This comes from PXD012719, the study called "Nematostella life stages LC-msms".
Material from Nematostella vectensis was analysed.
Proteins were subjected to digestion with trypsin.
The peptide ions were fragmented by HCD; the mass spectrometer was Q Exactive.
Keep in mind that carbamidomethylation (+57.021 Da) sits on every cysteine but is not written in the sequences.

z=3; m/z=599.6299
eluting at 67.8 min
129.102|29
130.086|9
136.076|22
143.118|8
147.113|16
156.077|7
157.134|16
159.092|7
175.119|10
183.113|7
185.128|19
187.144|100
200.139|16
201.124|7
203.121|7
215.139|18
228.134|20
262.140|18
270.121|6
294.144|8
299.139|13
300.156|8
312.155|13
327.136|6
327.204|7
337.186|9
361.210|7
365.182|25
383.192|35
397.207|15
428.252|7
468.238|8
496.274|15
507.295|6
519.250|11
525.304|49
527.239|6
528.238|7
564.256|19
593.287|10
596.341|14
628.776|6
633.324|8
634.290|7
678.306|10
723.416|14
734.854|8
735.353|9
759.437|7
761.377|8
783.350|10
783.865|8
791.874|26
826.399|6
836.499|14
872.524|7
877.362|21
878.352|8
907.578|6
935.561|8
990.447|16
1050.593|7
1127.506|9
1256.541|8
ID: TLNLVEHLNEDQSER
Match probability: 99%
Mods: none | Molecular formula: C74H121N23O29 | Monoisotopic mass: 1795.8701 Da | Mass error: -1.2 ppm | Matched intensity: 33% | Protein: Dynamin N-terminal domain-containing protein (NEMVEDRAFT_v1g171246, A7SJH7) | Measured neutral mass: 1795.868 Da | Order not fixed by the main ion series: T1-L2, N9-D11, Q12-E14
Ions assigned: y(1) (175.119); a(2) (187.144); b(2) (215.139); b(3)-NH3 (312.155); int. NLV (327.204); y(4) (519.250); y(9)++ (564.256); y(10)++ (628.776); y(11)++ (678.306); y(12)++ (734.854); y(12)++ M+1 (735.353); y(13)++ (791.874); y(7) (877.362); y(8) (990.447); y(9) (1127.506); y(10) (1256.541)